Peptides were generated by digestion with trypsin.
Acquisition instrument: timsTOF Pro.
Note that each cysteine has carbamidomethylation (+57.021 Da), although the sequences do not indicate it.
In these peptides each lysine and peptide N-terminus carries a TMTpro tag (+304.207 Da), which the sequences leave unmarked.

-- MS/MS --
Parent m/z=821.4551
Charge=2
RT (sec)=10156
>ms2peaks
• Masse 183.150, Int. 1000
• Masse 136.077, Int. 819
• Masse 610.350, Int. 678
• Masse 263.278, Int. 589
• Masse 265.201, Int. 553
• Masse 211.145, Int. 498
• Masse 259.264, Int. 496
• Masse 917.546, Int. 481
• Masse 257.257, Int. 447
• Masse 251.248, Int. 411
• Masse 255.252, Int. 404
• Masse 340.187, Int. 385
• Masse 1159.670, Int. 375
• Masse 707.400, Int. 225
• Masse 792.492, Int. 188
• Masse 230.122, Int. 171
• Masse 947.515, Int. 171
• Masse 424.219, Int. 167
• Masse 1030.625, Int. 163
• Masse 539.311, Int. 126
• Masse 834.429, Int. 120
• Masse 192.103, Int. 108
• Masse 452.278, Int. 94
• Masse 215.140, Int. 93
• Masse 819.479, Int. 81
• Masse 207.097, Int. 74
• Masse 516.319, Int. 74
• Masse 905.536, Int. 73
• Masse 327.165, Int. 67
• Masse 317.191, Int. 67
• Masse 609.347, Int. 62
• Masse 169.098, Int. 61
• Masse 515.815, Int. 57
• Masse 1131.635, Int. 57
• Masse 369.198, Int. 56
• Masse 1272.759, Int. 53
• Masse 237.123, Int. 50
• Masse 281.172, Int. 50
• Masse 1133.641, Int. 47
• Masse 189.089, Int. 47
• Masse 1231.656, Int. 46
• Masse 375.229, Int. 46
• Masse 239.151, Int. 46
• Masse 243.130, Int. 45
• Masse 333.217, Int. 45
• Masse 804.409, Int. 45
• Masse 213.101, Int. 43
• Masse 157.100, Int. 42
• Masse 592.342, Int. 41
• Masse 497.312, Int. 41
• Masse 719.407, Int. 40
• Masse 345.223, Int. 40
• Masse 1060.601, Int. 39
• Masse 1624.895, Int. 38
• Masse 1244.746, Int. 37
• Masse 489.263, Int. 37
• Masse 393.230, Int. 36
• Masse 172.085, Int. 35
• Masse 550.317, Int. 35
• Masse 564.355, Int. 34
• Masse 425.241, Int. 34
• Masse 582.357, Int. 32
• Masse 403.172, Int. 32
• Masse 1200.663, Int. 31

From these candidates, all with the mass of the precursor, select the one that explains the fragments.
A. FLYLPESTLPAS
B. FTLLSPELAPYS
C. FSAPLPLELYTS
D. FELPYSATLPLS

C - FSAPLPLELYTS. The b and y ions that match come to 1 for A, 1 for B, 9 for C and 1 for D.

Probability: 0.99
Labelled peaks:
mz,ion
207.097,y2
452.278,b1
539.311,b2
610.350,b3
707.400,b4
917.546,b6
1030.625,b7
1159.670,b8
1272.759,b9
189.089,y2-H2O
804.409,y7-H2O
592.342,b3-H2O
582.357,a3
1244.746,a9
340.187,internal PLE
136.077,immonium Y